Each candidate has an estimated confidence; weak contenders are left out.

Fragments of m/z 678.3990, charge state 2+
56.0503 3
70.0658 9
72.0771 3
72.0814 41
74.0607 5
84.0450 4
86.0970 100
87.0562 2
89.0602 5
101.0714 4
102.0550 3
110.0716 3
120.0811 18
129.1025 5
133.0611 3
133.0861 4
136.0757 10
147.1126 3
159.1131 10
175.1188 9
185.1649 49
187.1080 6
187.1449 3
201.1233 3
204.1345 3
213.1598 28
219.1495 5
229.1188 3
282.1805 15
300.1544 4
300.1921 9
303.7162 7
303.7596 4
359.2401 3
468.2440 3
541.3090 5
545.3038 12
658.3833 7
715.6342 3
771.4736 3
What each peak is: 175.1188 (y1) | 359.2401 (y3) | 545.3038 (y5) | 658.3833 (y6) | 771.4736 (y7) | 213.1598 (b2) | 300.1921 (b3) | 282.1805 (b3-H2O) | 185.1649 (a2) | 159.1131 (int(VS-CO)) | 187.1080 (int(VS)) | 300.1544 (int(GEL)) | 72.0814 (Imm-V) | 84.0450 (Imm-E-H2O) | 86.0970 (Imm-L/I) | 102.0550 (Imm-E)
Peptide: IVSVGELIGEAIR - 0.99
PTMs: none | Theoretical neutral mass: 1354.7820 Da | Precursor mass error: +1.1 ppm | Backbone bonds with an ion: 7 of 12 | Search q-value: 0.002 | Taxon: Fructobacillus tropaeoli | Measured neutral mass: 1354.783 Da | Specificity: one end was not made by the enzyme | Order taken from the database: I1-V2, V4-E6, G9-E10, A11-I12

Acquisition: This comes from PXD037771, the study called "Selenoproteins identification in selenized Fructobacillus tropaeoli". The analysed material came from Fructobacillus tropaeoli. Sample conditions: strain: CRL 2034; material: cell-free extract; medium: MRSf; time: 24 h growth; extract: size-exclusion chromatography selenium peak fraction, trypsin digest. Digestion of the proteins employed trypsin. Acquisition: HCD on Q Exactive HF.